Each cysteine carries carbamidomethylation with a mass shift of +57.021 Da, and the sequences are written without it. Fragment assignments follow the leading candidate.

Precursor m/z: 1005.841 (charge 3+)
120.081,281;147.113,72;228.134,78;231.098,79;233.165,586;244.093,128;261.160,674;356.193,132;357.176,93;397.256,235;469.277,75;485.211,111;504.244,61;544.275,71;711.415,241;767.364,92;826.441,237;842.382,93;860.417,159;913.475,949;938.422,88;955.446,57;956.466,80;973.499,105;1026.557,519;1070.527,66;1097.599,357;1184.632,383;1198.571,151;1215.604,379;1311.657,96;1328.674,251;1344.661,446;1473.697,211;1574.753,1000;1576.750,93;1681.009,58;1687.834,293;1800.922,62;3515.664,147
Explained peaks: 147.113 y1, 397.256 y3, 711.415 y6, 826.441 y7, 913.475 y8, 1026.557 y9, 1097.599 y10, 1184.632 y11, 1344.661 y12, 1473.697 y13, 1574.753 y14, 1687.834 y15, 1800.922 y16, 261.160 b2, 860.417 b7, 973.499 b8, 1215.604 b10, 956.466 b8-NH3, 1070.527 b9-NH3, 1198.571 b10-NH3, 1311.657 b11-NH3, 233.165 a2, 228.134 internal LN, 231.098 internal TE, 244.093 internal NE, 356.193 internal INQ, 357.176 internal LNE, 469.277 internal INQL, 504.244 internal FLNE, 120.081 Imm-F
Candidate: IFLNENEINQLITECSAISDTNVHLK
Confidence: very strong
Other possibilities: none in contention
Backbone bonds with an ion: 16 of 25
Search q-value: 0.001
Taxon: Apis mellifera
Observed mass: 3014.501 Da

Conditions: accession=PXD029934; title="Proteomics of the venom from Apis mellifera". Sample source (organism): Apis mellifera. Crude venom squeezed from glands and reservoirs into water; reduced, alkylated, trypsin-digested, desalted on C18; nano-LC on Acclaim PepMap C18 (123 min gradient) with Q Exactive HF-X, label-free data-dependent acquisition. Experimental condition: material: crude venom. The enzyme used for digestion was trypsin. Recorded on Q Exactive HF-X.